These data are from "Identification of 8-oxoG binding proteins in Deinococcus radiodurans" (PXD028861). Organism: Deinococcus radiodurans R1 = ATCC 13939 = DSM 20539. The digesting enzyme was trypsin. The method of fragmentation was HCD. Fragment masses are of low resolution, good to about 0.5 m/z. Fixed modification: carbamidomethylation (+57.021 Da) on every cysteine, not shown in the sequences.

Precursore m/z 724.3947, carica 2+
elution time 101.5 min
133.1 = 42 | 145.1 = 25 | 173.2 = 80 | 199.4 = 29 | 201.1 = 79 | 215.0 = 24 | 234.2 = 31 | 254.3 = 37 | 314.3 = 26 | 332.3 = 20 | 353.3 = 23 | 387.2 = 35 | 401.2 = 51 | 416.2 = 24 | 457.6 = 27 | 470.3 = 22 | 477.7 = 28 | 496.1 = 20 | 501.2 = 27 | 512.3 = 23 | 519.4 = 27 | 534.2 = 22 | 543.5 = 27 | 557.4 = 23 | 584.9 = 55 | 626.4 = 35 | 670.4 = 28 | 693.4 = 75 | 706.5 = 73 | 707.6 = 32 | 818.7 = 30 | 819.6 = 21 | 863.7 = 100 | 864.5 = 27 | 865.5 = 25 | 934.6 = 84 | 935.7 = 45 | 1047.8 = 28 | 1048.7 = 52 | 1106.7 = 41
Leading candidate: SIAELAGITNMLSK
ID confidence: 0.90
Monoisotopic mass: 1446.7752 Da
Explained intensity: 43%
Cleavages seen: 6 of 13
From protein: Small ribosomal subunit protein uS5 (rpsE, Q9RSL1)
Precursor neutral mass: 1446.775 Da
Residues the ladder does not order: S1-I2, A3-E4, G7-I8, T9-L12, S13-K14
Interpreted peaks: 173.2 (a(2)), 201.1 (b(2)), 234.2 (y(2)), 254.3 (b(3)-H2O), 401.2 (b(4)), 557.4 (a(6)), 693.4 (y(6)), 863.7 (y(8)), 864.5 (y(8) isotope), 934.6 (y(9)), 935.7 (y(9) isotope), 1047.8 (y(10))